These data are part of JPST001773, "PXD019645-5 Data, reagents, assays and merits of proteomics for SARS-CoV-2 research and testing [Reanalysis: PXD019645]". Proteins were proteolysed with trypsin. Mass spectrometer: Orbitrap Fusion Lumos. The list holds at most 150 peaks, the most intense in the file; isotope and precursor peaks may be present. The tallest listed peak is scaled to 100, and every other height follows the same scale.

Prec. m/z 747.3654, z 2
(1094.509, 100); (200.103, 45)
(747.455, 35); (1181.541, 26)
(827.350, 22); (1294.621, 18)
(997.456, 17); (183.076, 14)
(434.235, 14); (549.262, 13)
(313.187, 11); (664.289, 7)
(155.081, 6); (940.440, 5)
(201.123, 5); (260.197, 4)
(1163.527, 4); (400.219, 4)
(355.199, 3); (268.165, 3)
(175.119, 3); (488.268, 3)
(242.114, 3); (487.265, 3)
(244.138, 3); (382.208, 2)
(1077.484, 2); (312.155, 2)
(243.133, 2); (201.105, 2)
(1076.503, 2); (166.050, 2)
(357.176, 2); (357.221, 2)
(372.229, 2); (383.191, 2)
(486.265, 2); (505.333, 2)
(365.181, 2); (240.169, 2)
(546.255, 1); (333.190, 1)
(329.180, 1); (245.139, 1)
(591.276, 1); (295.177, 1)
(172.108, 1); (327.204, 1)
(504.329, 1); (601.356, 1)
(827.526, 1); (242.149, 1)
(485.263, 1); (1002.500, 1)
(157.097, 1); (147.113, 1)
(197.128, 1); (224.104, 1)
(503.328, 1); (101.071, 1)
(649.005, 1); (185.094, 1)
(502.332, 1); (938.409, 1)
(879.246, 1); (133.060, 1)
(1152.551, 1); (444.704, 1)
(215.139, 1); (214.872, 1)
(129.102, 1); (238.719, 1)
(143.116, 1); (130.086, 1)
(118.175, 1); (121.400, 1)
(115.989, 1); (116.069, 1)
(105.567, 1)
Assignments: y1 = 175.119 | y3 = 333.190 | y4 = 434.235 | y5 = 549.262 | y6 = 664.289 | y7 = 827.350 | y8 = 940.440 | y9 = 997.456 | y10 = 1094.509 | y11 = 1181.541 | y11++ = 591.276 | y12 = 1294.621 | b2 = 200.103 | b3 = 313.187 | b4 = 400.219 | y10-H2O = 1076.503 | y10-NH3 = 1077.484 | y11-H2O = 1163.527 | b2-NH3 = 183.076 | b3-H2O = 295.177 | b4-H2O = 382.208 | b4-NH3 = 383.191 | a2 = 172.108 | PG internal = 155.081 | SP-CO internal = 157.097 | SP internal = 185.094 | LS internal = 201.123 | SPG-H2O internal = 224.104 | SPG internal = 242.114 | QL internal = 242.149 | PGI internal = 268.165 | QLS internal = 329.180 | LSPG internal = 355.199 | PGIYD internal = 546.255 | immonium Q = 101.071 | b2 M+1 = 201.105
Putative peptide: AQLSPGIYDDTSAR, high
Mods: none; Chemical formula: C63H100N18O24; Precursor error: +0.3 ppm; Explained intensity: 80%; Bonds covered: 11 of 13; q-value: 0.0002